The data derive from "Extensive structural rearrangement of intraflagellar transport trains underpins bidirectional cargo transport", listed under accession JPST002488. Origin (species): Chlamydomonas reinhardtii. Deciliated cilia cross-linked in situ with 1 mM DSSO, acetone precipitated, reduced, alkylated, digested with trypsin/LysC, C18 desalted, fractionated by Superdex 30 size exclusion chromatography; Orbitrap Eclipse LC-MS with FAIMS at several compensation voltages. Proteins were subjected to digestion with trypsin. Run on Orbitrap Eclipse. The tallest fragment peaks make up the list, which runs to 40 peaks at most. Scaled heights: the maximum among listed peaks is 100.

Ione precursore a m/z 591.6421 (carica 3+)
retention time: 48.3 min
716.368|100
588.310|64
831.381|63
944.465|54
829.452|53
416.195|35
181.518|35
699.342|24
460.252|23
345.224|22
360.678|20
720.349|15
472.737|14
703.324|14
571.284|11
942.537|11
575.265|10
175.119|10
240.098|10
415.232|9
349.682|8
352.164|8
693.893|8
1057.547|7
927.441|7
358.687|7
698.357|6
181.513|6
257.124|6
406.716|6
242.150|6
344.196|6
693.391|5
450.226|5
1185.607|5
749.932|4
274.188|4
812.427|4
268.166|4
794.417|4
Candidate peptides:
  FPVAC(cam)QQLLQQDAVR: firm, 98%
PTMs: carbamidomethylation on C5
Chemical formula: C77H125N23O23S
Precursor mass error: +0.3 ppm
Backbone bonds with an ion: 12 of 14
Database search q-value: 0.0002
From protein: Nephrocystin 3-like N-terminal domain-containing protein (CHLRE_01g039500v5, A0A2K3E799)
Position in protein: 395-409
Neutral mass: 1771.904 Da
Order taken from the database: F1-V3
Fragment annotation: y1 at 175.119; int(QL) at 242.150; int(QQ) at 257.124; int(PVA) at 268.166; y2 at 274.188; b3 at 344.196; y3 at 345.224; y6-H2O^2+ at 349.682; y6^2+ at 358.687; y7-NH3^2+ at 406.716; b4 at 415.232; y4 at 460.252; y5-NH3 at 571.284; b5 at 575.265; y5 at 588.310; y6-H2O at 698.357; y6-NH3 at 699.342; b6 at 703.324; y6 at 716.368; y7-NH3 at 812.427; y7 at 829.452; b7 at 831.381; b8-NH3 at 927.441; y8 at 942.537; b8 at 944.465; b9 at 1057.547; b10 at 1185.607